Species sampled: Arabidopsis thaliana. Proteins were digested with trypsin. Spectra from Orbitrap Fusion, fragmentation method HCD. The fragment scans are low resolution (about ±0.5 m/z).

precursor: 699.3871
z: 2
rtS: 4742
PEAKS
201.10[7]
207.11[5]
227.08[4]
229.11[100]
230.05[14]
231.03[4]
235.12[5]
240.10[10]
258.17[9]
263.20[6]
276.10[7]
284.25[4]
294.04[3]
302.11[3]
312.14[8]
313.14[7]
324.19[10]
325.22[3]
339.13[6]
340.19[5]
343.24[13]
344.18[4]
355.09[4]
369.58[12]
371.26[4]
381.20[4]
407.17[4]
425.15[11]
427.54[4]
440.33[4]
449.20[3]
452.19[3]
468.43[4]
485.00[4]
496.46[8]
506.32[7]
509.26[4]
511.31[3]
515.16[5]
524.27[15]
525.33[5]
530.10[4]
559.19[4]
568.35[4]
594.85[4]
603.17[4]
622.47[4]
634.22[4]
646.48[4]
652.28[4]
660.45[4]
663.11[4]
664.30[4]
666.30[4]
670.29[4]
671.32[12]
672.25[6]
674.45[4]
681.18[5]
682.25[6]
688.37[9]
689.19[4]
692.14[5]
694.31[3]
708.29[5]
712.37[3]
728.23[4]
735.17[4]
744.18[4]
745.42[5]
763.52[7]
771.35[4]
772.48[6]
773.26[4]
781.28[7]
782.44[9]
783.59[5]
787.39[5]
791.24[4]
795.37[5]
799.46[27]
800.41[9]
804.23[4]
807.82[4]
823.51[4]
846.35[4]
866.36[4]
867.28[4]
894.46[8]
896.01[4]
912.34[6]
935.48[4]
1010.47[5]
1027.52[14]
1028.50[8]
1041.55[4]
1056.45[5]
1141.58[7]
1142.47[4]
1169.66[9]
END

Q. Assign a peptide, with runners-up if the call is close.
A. LSGLPPETVFQPL, probability 99%

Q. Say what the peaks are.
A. [(201.10, "b2+"), (229.11, "y2+"), (240.10, "b3-H2O+"), (258.17, "b3+"), (339.13, "y3-H2O+"), (343.24, "a4+"), (371.26, "b4+"), (440.33, "a5+"), (694.31, "b7+"), (795.37, "b8+"), (894.46, "b9+"), (1010.47, "y9-NH3+"), (1027.52, "y9+"), (1028.50, "y9+ 13C"), (1041.55, "b10+"), (1169.66, "b11+")]